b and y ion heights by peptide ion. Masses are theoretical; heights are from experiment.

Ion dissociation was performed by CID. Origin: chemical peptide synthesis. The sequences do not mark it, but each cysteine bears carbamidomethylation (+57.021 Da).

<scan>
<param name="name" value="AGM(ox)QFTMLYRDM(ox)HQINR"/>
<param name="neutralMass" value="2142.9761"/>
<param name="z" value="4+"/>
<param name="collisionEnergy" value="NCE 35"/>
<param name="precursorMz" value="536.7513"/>
<data>
<Peak x="175.119" h="1" ion="y1+"/>
<Peak x="223.126" h="1" ion="y5+++"/>
<Peak x="265.656" h="2" ion="y4++"/>
<Peak x="272.138" h="3" ion="y6+++"/>
<Peak x="276.101" h="14" ion="b3+"/>
<Peak x="289.162" h="3" ion="y2+"/>
<Peak x="334.185" h="3" ion="y5++"/>
<Peak x="402.246" h="9" ion="y3+"/>
<Peak x="404.160" h="7" ion="b4+"/>
<Peak x="407.703" h="70" ion="y6++"/>
<Peak x="416.868" h="4" ion="y9+++"/>
<Peak x="454.563" h="14" ion="y10+++"/>
<Peak x="465.217" h="7" ion="y7++"/>
<Peak x="498.243" h="15" ion="y11+++"/>
<Peak x="530.305" h="11" ion="y4+"/>
<Peak x="531.926" h="1" ion="y12+++"/>
<Peak x="543.267" h="3" ion="y8++"/>
<Peak x="551.228" h="5" ion="b5+"/>
<Peak x="580.948" h="81" ion="y13+++"/>
<Peak x="581.586" h="81" ion="b14+++"/>
<Peak x="619.281" h="7" ion="b15+++"/>
<Peak x="623.635" h="100" ion="y14+++"/>
<Peak x="624.799" h="26" ion="y9++"/>
<Peak x="652.276" h="6" ion="b6+"/>
<Peak x="657.295" h="9" ion="b16+++"/>
<Peak x="665.800" h="61" ion="b11++"/>
<Peak x="667.363" h="20" ion="y5+"/>
<Peak x="672.646" h="66" ion="y15+++"/>
<Peak x="681.341" h="31" ion="y10++"/>
<Peak x="691.654" h="45" ion="y16+++"/>
<Peak x="746.861" h="21" ion="y11++"/>
<Peak x="783.316" h="4" ion="b7+"/>
<Peak x="797.385" h="11" ion="y12++"/>
<Peak x="807.847" h="4" ion="b13++"/>
<Peak x="814.399" h="1" ion="y6+"/>
<Peak x="870.919" h="3" ion="y13++"/>
<Peak x="896.400" h="2" ion="b8+"/>
<Peak x="928.418" h="1" ion="b15++"/>
<Peak x="929.426" h="1" ion="y7+"/>
<Peak x="985.440" h="1" ion="b16++"/>
</data>
</scan>

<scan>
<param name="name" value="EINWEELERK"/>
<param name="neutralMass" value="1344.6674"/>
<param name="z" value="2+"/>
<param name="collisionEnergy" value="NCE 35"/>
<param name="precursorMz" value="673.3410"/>
<data>
<Peak x="243.134" h="4" ion="b2+"/>
<Peak x="303.214" h="39" ion="y2+"/>
<Peak x="337.695" h="1" ion="y5++"/>
<Peak x="357.177" h="12" ion="b3+"/>
<Peak x="402.217" h="1" ion="y6++"/>
<Peak x="432.257" h="14" ion="y3+"/>
<Peak x="495.256" h="15" ion="y7++"/>
<Peak x="543.256" h="7" ion="b4+"/>
<Peak x="545.341" h="32" ion="y4+"/>
<Peak x="552.278" h="100" ion="y8++"/>
<Peak x="600.288" h="5" ion="b9++"/>
<Peak x="608.820" h="33" ion="y9++"/>
<Peak x="801.341" h="7" ion="b6+"/>
<Peak x="803.426" h="76" ion="y6+"/>
<Peak x="914.425" h="3" ion="b7+"/>
<Peak x="989.505" h="44" ion="y7+"/>
<Peak x="1043.468" h="9" ion="b8+"/>
<Peak x="1103.548" h="40" ion="y8+"/>
<Peak x="1199.569" h="16" ion="b9+"/>
<Peak x="1216.632" h="1" ion="y9+"/>
</data>
</scan>

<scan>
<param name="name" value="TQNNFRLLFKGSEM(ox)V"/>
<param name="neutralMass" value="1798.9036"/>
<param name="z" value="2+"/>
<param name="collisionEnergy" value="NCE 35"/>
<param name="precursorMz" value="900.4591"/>
<data>
<Peak x="265.122" h="3" ion="y2+"/>
<Peak x="344.156" h="1" ion="b3+"/>
<Peak x="394.164" h="3" ion="y3+"/>
<Peak x="407.194" h="1" ion="y7++"/>
<Peak x="437.730" h="1" ion="b7++"/>
<Peak x="458.199" h="2" ion="b4+"/>
<Peak x="481.196" h="4" ion="y4+"/>
<Peak x="494.272" h="1" ion="b8++"/>
<Peak x="520.278" h="16" ion="y9++"/>
<Peak x="538.218" h="10" ion="y5+"/>
<Peak x="598.329" h="2" ion="y10++"/>
<Peak x="605.268" h="5" ion="b5+"/>
<Peak x="631.854" h="4" ion="b10++"/>
<Peak x="660.365" h="16" ion="b11++"/>
<Peak x="666.313" h="36" ion="y6+"/>
<Peak x="703.881" h="6" ion="b12++"/>
<Peak x="728.884" h="7" ion="y12++"/>
<Peak x="761.369" h="16" ion="b6+"/>
<Peak x="768.402" h="66" ion="b13++"/>
<Peak x="813.381" h="47" ion="y7+"/>
<Peak x="841.920" h="41" ion="b14++"/>
<Peak x="874.453" h="30" ion="b7+"/>
<Peak x="926.465" h="8" ion="y8+"/>
<Peak x="987.537" h="83" ion="b8+"/>
<Peak x="1039.549" h="10" ion="y9+"/>
<Peak x="1134.605" h="80" ion="b9+"/>
<Peak x="1195.650" h="6" ion="y10+"/>
<Peak x="1262.700" h="100" ion="b10+"/>
<Peak x="1319.722" h="9" ion="b11+"/>
<Peak x="1342.719" h="6" ion="y11+"/>
<Peak x="1406.754" h="8" ion="b12+"/>
<Peak x="1456.762" h="3" ion="y12+"/>
<Peak x="1535.797" h="6" ion="b13+"/>
<Peak x="1570.805" h="2" ion="y13+"/>
</data>
</scan>

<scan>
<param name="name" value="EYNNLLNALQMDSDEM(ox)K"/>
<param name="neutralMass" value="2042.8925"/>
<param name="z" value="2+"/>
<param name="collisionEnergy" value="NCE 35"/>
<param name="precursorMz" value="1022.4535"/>
<data>
<Peak x="293.113" h="1" ion="b2+"/>
<Peak x="294.148" h="1" ion="y2+"/>
<Peak x="407.156" h="1" ion="b3+"/>
<Peak x="423.191" h="3" ion="y3+"/>
<Peak x="500.192" h="1" ion="y8++"/>
<Peak x="521.199" h="2" ion="b4+"/>
<Peak x="538.218" h="6" ion="y4+"/>
<Peak x="592.252" h="1" ion="y10++"/>
<Peak x="625.250" h="21" ion="y5+"/>
<Peak x="634.283" h="11" ion="b5+"/>
<Peak x="649.274" h="1" ion="y11++"/>
<Peak x="740.277" h="39" ion="y6+"/>
<Peak x="747.367" h="11" ion="b6+"/>
<Peak x="762.358" h="1" ion="y13++"/>
<Peak x="819.379" h="4" ion="y14++"/>
<Peak x="861.410" h="5" ion="b7+"/>
<Peak x="871.317" h="69" ion="y7+"/>
<Peak x="876.401" h="10" ion="y15++"/>
<Peak x="932.447" h="14" ion="b8+"/>
<Peak x="957.932" h="1" ion="y16++"/>
<Peak x="999.376" h="66" ion="y8+"/>
<Peak x="1045.531" h="12" ion="b9+"/>
<Peak x="1112.460" h="62" ion="y9+"/>
<Peak x="1173.590" h="16" ion="b10+"/>
<Peak x="1183.497" h="49" ion="y10+"/>
<Peak x="1297.540" h="100" ion="y11+"/>
<Peak x="1304.630" h="12" ion="b11+"/>
<Peak x="1410.624" h="55" ion="y12+"/>
<Peak x="1419.657" h="8" ion="b12+"/>
<Peak x="1506.689" h="4" ion="b13+"/>
<Peak x="1523.708" h="8" ion="y13+"/>
<Peak x="1621.716" h="3" ion="b14+"/>
<Peak x="1637.751" h="4" ion="y14+"/>
<Peak x="1750.759" h="2" ion="b15+"/>
<Peak x="1751.794" h="2" ion="y15+"/>
<Peak x="1897.794" h="2" ion="b16+"/>
</data>
</scan>